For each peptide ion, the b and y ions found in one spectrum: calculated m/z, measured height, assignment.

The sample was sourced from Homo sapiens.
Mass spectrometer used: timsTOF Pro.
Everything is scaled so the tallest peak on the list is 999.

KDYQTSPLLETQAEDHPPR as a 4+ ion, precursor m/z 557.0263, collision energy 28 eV
-----
244.129=373 <b2>
253.645=576 <y4++>
369.224=361 <y3>
467.237=692 <b8++>
506.283=328 <y4>
523.779=493 <b9++>
525.752=423 <y9++>
535.251=526 <b4>
590.273=999 <y10++>
621.310=290 <y5>
636.299=307 <b5>
638.825=415 <b11++>
646.815=626 <y11++>
703.357=336 <y12++>
723.331=431 <b6>
750.353=274 <y6>
751.884=506 <y13++>
821.390=191 <y7>
933.468=381 <b8>
949.449=319 <y8>
1046.552=141 <b9>
1050.496=440 <y9>
1179.539=203 <y10>
-----

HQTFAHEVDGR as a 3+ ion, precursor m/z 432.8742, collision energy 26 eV
-----
232.140=224 <y2>
266.125=84 <b2>
347.167=391 <y3>
356.672=639 <y6++>
361.672=269 <b6++>
446.236=699 <y4>
465.725=224 <y8++>
514.241=283 <b4>
516.249=325 <y9++>
575.278=996 <y5>
585.278=999 <b5>
712.337=346 <y6>
722.337=199 <b6>
783.374=391 <y7>
-----

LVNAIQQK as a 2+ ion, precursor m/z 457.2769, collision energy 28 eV
-----
327.203=649 <b3>
403.230=833 <y3>
516.314=425 <y4>
587.351=362 <y5>
701.394=999 <y6>
767.441=166 <b7>
800.462=356 <y7>
-----

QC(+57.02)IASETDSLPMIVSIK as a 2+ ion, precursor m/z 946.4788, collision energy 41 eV
-----
260.197=803 <y2>
347.229=373 <y3>
402.181=345 <b3>
473.218=775 <b4>
560.250=999 <b5>
689.292=224 <b6>
787.475=943 <y7>
900.559=635 <y8>
987.591=290 <y9>
992.399=635 <b9>
1102.618=579 <y10>
1105.483=401 <b10>
1203.665=458 <y11>
1419.740=663 <y13>
1490.777=598 <y14>
-----

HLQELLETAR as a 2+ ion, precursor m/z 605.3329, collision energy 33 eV
-----
476.246=660 <y4>
621.336=999 <b5>
702.414=483 <y6>
831.457=870 <y7>
863.462=564 <b7>
959.516=379 <y8>
964.510=362 <b8>
1072.600=532 <y9>
-----

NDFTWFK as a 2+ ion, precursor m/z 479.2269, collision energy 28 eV
-----
294.181=774 <y2>
377.146=999 <b3>
480.261=738 <y3>
581.308=882 <y4>
728.377=351 <y5>
843.404=369 <y6>
-----

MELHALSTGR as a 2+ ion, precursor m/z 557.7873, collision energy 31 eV
-----
261.090=458 <b2>
374.174=248 <b3>
420.220=419 <y4>
511.233=321 <b4>
533.304=755 <y5>
582.270=269 <b5>
604.341=569 <y6>
695.354=342 <b6>
741.400=999 <y7>
854.484=590 <y8>
983.527=192 <y9>
-----